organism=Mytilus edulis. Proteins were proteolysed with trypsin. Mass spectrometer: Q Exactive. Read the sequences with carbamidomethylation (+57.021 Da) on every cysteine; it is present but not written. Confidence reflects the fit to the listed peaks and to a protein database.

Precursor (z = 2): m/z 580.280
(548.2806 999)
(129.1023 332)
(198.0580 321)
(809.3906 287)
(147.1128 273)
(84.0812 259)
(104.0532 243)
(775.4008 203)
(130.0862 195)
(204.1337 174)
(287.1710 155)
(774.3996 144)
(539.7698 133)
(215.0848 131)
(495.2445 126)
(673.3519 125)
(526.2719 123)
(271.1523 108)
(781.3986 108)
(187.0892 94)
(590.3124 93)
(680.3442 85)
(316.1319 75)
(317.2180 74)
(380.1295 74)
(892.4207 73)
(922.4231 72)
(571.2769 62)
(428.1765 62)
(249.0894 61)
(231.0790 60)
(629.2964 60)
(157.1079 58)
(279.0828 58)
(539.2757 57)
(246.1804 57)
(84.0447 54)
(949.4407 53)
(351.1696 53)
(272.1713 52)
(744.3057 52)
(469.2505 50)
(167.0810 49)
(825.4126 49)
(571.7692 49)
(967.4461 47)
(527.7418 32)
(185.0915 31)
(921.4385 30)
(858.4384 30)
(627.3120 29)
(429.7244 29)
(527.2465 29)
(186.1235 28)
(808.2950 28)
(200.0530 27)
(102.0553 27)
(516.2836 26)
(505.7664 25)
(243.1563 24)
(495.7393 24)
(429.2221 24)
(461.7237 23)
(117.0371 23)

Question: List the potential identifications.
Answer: RNPTGPGEM[+15.9949]GK
Estimated confidence: confident
Other possibilities: none close

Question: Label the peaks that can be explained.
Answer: 147.1128 (y1); 204.1337 (y2); 351.1696 (y3); 271.1523 (b2); 469.2505 (b4); 526.2719 (b5); 680.3442 (b7); 809.3906 (b8); 129.1023 (y1-H2O); 130.0862 (y1-NH3); 186.1235 (y2-H2O); 287.1710 (y3-CH4SO); 627.3120 (y7-CH4SO); 825.4126 (y9-CH4SO); 892.4207 (b9-CH4SO); 949.4407 (b10-CH4SO); 243.1563 (a2); 781.3986 (a8); 548.2806 (precursor-CH4SO(2+)); 571.2769 (precursor-H2O(2+)); 571.7692 (precursor-NH3(2+)); 84.0447 (immonium E-H2O); 84.0812 (immonium K-NH3); 102.0553 (immonium E); 104.0532 (immonium M)

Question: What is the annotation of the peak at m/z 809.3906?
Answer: What appears at m/z 809.3906 is b8, namely the first 8 residues (RNPTGPGE), charge 1+.

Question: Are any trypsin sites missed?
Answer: missed=1; after R1.

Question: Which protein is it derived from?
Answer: GALNT (MEDL_14067, A0A8S3QRU4), residues 72 to 82; number of other genes with the same peptide: 1.

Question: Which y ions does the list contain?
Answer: y1, y2 and y3.